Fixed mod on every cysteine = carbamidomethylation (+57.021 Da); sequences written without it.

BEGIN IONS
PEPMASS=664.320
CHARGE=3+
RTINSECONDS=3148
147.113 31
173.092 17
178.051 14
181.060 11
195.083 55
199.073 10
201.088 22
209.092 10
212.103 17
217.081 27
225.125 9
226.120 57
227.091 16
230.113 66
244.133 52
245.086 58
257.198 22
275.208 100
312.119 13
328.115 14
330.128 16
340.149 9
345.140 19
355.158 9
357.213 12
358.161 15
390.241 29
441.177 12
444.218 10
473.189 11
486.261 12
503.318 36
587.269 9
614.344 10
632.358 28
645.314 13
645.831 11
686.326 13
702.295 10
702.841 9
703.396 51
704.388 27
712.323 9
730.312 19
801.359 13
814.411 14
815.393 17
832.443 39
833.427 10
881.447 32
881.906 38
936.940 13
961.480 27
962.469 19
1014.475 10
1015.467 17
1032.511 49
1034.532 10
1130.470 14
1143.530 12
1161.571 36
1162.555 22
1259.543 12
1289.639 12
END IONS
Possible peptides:
* TQDELDKEAEEAELDKK [almost certain]
Bonds covered: 14 of 16 | Taxon: Streptococcus pneumoniae | Neutral mass: 1989.938 Da | Order taken from the database: T1-Q2, E4-L5
Peaks accounted for: 147.113 y1, 173.092 int. EA-28, 201.088 int. EA, 212.103 b2-18, 230.113 b2, 257.198 y2-18, 275.208 y2, 312.119 int. EAE-18, 328.115 b3-17, 330.128 int. EAE, 340.149 int. DEL-18, 345.140 b3, 357.213 int. LDK, 358.161 int. DEL, 390.241 y3, 473.189 int. DELD, 503.318 y4, 587.269 b5, 614.344 y5-18, 632.358 y5, 702.295 b6, 702.841 y12^2, 703.396 y6, 801.359 b14^2, 815.393 y14-17^2, 832.443 y7, 936.940 y16-17^2, 961.480 y8, 1032.511 y9, 1143.530 y10-18, 1161.571 y10, 1289.639 y11

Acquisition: Organisms in this study: Streptococcus pneumoniae TIGR4 and Streptococcus pneumoniae D39. Digestion enzyme: trypsin. Instrument = Q Exactive HF.